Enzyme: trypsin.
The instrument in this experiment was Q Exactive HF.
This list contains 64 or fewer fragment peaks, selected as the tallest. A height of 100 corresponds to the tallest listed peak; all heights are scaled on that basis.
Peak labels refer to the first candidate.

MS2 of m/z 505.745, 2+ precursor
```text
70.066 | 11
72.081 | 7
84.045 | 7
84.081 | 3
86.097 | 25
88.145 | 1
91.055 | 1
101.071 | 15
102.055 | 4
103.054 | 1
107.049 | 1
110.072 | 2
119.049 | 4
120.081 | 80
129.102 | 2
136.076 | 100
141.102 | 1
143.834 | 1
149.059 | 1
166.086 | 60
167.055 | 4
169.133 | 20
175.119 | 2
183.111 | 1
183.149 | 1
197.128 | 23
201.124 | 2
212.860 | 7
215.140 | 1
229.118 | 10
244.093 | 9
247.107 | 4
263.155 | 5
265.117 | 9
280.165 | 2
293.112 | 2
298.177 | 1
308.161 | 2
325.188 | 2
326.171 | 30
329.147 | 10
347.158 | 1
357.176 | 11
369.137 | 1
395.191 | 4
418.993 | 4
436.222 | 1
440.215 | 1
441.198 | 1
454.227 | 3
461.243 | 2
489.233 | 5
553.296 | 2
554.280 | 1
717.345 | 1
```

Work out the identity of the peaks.
166.086 y1 +F, 329.147 y2 +Y, 229.118 b2 +ID, 357.176 b3 +Q, 454.227 b4 +P, 553.296 b5 +V, 436.222 b4-H2O, 201.124 a2, 169.133 PV-CO internal, 197.128 PV internal, 244.093 DQ internal, 265.117 EY-CO internal, 293.112 EY internal, 308.161 PVE-H2O internal, 325.188 QPV internal, 326.171 PVE internal, 440.215 DQPV internal, 489.233 PVEY internal, 70.066 imm. P, 72.081 imm. V, 84.045 imm. E-H2O, 86.097 imm. L/I, 101.071 imm. Q, 102.055 imm. E, 120.081 imm. F, 136.076 imm. Y

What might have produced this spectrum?
IDQPVEYF
Confidence in the match: 98%